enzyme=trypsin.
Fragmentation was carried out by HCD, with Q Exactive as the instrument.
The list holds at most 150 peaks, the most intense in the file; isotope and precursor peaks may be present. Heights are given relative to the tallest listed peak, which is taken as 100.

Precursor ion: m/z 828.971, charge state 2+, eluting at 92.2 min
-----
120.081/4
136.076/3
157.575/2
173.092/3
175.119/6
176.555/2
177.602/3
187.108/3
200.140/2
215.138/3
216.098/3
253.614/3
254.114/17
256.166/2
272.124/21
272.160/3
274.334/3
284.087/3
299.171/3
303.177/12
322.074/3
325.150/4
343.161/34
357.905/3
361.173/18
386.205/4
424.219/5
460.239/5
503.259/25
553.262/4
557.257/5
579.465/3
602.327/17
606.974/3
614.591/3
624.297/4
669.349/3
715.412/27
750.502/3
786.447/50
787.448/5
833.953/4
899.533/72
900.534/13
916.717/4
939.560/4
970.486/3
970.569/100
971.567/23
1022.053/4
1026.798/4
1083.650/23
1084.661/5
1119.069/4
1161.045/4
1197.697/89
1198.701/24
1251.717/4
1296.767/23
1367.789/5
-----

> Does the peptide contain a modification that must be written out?
No, none to report.

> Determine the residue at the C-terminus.
Arginine, R.

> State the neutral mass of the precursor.
Neutral mass: 1655.927 Da; formula: (m/z − 1.00728) × 2.

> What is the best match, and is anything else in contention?
STTAVNLALALVAEGAR (confidence 99%)

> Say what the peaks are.
175.119	y1+
303.177	y3+
503.259	y5+
602.327	y6+
715.412	y7+
786.447	y8+
899.533	y9+
970.569	y10+
1083.650	y11+
1197.697	y12+
1296.767	y13+
361.173	b4+
460.239	b5+
272.124	b3-H2O+
343.161	b4-H2O+
557.257	b6-NH3+
173.092	internal TA
256.166	internal ALA
272.160	internal TAV
299.171	internal NLA
386.205	internal TAVN
787.448	y8+ iso1
900.534	y9+ iso1
971.567	y10+ iso1
1084.661	y11+ iso1
1198.701	y12+ iso1